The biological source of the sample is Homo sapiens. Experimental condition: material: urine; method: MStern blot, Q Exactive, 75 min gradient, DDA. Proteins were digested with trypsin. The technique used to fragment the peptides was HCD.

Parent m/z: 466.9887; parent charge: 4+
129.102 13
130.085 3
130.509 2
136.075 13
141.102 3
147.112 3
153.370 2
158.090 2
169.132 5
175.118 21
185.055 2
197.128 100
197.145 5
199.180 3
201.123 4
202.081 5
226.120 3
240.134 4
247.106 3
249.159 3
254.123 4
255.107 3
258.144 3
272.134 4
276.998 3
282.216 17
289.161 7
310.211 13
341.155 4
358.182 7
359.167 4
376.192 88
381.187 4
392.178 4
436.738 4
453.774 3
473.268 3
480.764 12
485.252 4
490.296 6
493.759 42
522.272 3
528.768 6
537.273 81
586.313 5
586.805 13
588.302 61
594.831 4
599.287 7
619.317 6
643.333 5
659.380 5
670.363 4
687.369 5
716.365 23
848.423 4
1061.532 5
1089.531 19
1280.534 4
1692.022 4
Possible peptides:
1. [Carbamyl]-LMIYEVSNRPSGVSNR, confident, 99%
PTMs: carbamylation on the N-terminus
Molecular formula: C78H129N25O26S
Calculated monoisotopic mass: 1863.9261 Da
Error: -0.2 ppm
Share of listed intensity explained: 48%
Backbone bonds with an ion: 9 of 15
Source protein: Immunoglobulin lambda variable 2-14 (IGLV2-14, P01704)
Location: 67-82
Order not fixed by the main ion series: L1-E5, S11-V13
Assigned peaks:
a1 129.102
Y immonium 136.075
y1-NH3 158.090
y1 175.118
int. SN 202.081
y2-NH3 272.134
y2 289.161
y3-H2O 358.182
y3-NH3 359.167
y3 376.192
int. YEV 392.178
y8²⁺ 436.738
y9²⁺ 493.759
y10²⁺ 537.273
y11²⁺ 586.805
y6 619.317
y7 716.365